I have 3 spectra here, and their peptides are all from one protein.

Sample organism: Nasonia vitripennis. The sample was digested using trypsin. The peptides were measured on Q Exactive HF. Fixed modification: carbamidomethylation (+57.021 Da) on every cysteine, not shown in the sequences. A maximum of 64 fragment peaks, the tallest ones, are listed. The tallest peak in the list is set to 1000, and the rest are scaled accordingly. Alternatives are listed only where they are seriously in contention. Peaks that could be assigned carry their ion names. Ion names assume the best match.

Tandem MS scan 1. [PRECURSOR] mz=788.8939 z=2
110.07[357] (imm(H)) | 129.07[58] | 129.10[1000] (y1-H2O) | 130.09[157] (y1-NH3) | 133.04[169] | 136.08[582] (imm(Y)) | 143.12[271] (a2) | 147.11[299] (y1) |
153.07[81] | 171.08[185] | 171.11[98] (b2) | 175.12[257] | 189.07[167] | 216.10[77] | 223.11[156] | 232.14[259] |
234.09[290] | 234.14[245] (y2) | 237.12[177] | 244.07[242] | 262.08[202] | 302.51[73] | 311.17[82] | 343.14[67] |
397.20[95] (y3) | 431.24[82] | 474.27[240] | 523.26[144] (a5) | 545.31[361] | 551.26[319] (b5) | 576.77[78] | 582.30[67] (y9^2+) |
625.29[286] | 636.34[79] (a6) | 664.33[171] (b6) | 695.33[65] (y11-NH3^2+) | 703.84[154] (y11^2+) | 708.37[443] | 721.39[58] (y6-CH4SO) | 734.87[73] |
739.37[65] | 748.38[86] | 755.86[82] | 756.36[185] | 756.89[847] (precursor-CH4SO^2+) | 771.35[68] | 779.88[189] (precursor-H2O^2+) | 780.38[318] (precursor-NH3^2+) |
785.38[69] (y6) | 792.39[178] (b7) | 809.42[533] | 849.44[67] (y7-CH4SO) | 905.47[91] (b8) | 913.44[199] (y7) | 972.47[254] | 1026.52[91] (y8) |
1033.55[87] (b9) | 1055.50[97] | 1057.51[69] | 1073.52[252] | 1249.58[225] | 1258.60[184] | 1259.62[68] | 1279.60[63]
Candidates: {"AVQDHIQLQM[Oxidation]YSK": "99%"}

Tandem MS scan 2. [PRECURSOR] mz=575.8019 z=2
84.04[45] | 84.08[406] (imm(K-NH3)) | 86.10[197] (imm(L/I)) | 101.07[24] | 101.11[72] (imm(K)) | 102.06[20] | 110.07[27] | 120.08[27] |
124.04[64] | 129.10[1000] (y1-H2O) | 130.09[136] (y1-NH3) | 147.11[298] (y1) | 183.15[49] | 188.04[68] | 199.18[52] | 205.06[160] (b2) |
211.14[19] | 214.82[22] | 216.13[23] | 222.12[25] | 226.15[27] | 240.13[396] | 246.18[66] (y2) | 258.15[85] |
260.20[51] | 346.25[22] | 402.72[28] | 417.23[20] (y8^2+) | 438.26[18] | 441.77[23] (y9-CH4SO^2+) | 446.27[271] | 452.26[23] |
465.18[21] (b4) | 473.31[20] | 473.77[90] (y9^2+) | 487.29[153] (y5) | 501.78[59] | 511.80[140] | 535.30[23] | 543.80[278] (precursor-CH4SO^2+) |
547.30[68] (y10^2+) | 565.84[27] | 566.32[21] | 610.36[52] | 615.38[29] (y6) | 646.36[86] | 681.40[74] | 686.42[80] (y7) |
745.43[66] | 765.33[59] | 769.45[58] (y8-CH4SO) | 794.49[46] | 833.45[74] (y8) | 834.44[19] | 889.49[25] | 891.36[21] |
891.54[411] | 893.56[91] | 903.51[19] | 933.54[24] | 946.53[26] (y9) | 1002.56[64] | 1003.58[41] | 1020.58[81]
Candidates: {"GM[Oxidation]IM[Oxidation]AKPGSVK": "99%"}

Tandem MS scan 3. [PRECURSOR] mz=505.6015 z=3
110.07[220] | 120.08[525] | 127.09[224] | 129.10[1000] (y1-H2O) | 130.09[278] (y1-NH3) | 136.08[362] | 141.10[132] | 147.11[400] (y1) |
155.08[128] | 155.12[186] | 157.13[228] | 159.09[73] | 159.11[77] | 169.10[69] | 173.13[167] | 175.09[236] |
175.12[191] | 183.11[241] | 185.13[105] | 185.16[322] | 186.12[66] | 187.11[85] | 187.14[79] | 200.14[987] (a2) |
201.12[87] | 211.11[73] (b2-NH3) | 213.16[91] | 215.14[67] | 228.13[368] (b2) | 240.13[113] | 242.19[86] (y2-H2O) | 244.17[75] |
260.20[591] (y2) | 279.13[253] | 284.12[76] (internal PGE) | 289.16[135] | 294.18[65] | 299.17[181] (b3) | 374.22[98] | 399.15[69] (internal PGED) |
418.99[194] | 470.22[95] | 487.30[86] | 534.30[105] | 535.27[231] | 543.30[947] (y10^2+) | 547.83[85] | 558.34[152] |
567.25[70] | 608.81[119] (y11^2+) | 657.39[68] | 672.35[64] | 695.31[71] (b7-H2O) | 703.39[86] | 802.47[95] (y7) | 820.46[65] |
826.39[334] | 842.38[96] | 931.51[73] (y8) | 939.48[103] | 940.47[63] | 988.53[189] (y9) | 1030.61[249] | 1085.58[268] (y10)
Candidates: {"NLAMPGEDAKLDLK": "99%"}

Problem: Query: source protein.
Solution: Elongation factor Tu (100121273, A0A7M7H1V9).

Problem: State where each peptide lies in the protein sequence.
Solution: GMIMAKPGSVK (342-352), AVQDHIQLQMYSK (374-386), NLAMPGEDAKLDLK (400-413).

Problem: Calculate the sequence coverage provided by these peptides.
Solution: That is 38 of 472 residues, so 8%.